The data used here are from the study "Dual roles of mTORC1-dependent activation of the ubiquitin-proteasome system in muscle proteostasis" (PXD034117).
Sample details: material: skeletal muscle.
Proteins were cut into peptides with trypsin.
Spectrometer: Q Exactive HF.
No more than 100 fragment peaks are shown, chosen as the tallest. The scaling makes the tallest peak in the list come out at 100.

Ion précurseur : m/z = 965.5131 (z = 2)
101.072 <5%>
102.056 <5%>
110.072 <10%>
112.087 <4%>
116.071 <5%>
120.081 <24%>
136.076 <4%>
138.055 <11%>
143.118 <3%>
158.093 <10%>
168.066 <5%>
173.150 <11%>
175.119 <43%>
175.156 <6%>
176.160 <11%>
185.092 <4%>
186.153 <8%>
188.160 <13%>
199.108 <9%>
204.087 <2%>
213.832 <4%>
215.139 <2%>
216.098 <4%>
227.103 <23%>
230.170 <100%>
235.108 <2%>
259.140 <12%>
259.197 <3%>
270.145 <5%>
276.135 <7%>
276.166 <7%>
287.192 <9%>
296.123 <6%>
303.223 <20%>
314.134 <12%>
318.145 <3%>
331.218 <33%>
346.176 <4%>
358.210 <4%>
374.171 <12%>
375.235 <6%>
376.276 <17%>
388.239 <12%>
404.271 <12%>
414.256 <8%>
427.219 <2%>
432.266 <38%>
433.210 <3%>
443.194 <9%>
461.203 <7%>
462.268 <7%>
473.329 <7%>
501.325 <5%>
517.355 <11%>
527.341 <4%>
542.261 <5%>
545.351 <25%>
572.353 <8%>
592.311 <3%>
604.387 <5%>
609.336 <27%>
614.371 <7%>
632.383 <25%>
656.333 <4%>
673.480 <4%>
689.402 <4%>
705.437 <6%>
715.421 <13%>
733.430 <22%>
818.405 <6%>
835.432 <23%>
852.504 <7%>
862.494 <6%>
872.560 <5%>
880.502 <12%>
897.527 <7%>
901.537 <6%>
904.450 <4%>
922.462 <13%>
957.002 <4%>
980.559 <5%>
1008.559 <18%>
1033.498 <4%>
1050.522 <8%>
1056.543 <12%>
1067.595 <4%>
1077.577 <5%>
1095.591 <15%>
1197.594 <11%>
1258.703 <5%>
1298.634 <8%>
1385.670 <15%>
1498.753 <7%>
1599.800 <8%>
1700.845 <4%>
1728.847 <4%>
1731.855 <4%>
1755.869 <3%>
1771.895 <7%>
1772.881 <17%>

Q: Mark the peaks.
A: {"immonium Q": 101.072, "immonium E": 102.056, "immonium R-NH3": 112.087, "immonium F": 120.081, "y1-NH3": 158.093, "y1": 175.119, "int SP": 185.092, "int PE-CO": 199.108, "int TL": 215.139, "int QS": 216.098, "int PE": 227.103, "intact tag": 230.170, "int FS": 235.108, "y2-NH3": 259.140, "int FQ": 276.135, "y2": 276.166, "int SPE-H2O": 296.123, "a1": 303.223, "int SPE": 314.134, "b1": 331.218, "y3-NH3": 358.210, "int PEF": 374.171, "y3": 375.235, "a2": 404.271, "b2-H2O": 414.256, "b2": 432.266, "int SPEF": 461.203, "y4": 462.268, "a3": 517.355, "b3-H2O": 527.341, "b3": 545.351, "y5-NH3": 592.311, "a4": 604.387, "y5": 609.336, "b4-H2O": 614.371, "b4": 632.383, "a5": 705.437, "b5-H2O": 715.421, "b5": 733.430, "y7-NH3": 818.405, "y7": 835.432, "a6": 852.504, "b6-H2O": 862.494, "b6": 880.502, "y8-H2O": 904.450, "y8": 922.462, "prec-NH3^2": 957.002, "a7": 980.559, "b7": 1008.559, "y9-NH3": 1033.498, "y9": 1050.522, "a8": 1067.595, "b8-H2O": 1077.577, "b8": 1095.591, "y10": 1197.594, "y11": 1298.634, "y12": 1385.670, "y13": 1498.753, "y14": 1599.800}

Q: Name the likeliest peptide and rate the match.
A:
  [TMT6plex]-TTLSTFQSPEFSVTR (99%)

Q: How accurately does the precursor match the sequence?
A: With a calculated m/z of 965.5096, the error comes to +3.6 ppm.

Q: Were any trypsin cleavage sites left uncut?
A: None present.

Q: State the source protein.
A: Sorting nexin-5 (Snx5, Q9D8U8), residues 53 to 67.